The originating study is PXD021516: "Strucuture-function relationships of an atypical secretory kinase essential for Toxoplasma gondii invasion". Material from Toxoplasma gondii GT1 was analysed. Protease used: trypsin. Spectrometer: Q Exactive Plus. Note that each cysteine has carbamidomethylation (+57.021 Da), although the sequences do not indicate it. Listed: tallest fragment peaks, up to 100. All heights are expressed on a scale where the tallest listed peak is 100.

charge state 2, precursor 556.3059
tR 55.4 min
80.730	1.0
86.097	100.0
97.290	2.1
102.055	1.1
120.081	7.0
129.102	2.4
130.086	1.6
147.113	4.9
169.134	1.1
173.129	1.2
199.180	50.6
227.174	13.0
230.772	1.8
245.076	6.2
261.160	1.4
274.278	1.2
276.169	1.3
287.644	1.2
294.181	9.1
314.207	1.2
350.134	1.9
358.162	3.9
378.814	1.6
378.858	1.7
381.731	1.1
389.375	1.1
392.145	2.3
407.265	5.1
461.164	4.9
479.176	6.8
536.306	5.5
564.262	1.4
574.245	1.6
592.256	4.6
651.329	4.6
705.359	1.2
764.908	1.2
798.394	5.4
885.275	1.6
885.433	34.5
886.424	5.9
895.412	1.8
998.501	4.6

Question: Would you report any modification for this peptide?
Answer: None.

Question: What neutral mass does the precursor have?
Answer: 1110.597 Da, the result of (m/z minus 1.00728) times 2.

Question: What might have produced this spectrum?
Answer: {"LLSFDELFK": "high, 99%"}

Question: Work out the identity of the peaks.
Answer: 86.097 (imm L/I) | 102.055 (imm E) | 120.081 (imm F) | 129.102 (y1-H2O) | 130.086 (y1-NH3) | 147.113 (y1) | 199.180 (a2) | 227.174 (b2) | 245.076 (DE internal) | 261.160 (LF internal) | 276.169 (y2-H2O) | 294.181 (y2) | 314.207 (b3) | 350.134 (SFD internal) | 358.162 (DEL internal) | 392.145 (FDE internal) | 407.265 (y3) | 479.176 (SFDE internal) | 536.306 (y4) | 651.329 (y5) | 798.394 (y6) | 885.433 (y7) | 998.501 (y8)